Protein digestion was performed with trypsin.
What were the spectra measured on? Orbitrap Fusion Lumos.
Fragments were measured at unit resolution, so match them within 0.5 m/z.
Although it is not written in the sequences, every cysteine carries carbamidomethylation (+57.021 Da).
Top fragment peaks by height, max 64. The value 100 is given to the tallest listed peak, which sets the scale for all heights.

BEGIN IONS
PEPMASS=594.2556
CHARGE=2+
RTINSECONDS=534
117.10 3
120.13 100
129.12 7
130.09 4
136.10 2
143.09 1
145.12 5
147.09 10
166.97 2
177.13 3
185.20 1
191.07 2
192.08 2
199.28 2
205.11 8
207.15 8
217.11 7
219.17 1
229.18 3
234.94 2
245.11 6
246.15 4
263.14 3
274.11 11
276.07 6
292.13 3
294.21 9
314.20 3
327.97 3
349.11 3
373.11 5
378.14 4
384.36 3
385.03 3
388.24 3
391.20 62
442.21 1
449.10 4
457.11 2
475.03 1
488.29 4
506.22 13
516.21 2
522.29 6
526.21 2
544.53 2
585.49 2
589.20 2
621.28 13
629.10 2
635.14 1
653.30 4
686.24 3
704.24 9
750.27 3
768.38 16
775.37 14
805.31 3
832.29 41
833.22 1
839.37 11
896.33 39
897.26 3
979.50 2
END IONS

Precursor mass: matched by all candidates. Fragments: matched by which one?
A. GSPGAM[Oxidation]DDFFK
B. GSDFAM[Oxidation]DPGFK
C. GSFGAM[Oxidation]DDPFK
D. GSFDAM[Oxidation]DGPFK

The answer is C. Matched b and y ions per candidate: 4 for A, 5 for B, 14 for C and 8 for D.

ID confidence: 99%
Fragment matches:
147.09 → y1 +K
294.21 → y2 +F
391.20 → y3 +P
506.22 → y4 +D
621.28 → y5 +D
768.38 → y6 +M[Oxidation]
839.37 → y7 +A
896.33 → y8 +G
522.29 → y9 2+ +F
145.12 → b2 +GS
292.13 → b3 +F
349.11 → b4 +G
129.12 → y1-H2O
276.07 → y2-H2O
488.29 → y4-H2O
750.27 → y6-H2O
274.11 → b3-H2O
117.10 → a2
120.13 → Imm-F
897.26 → y8 iso1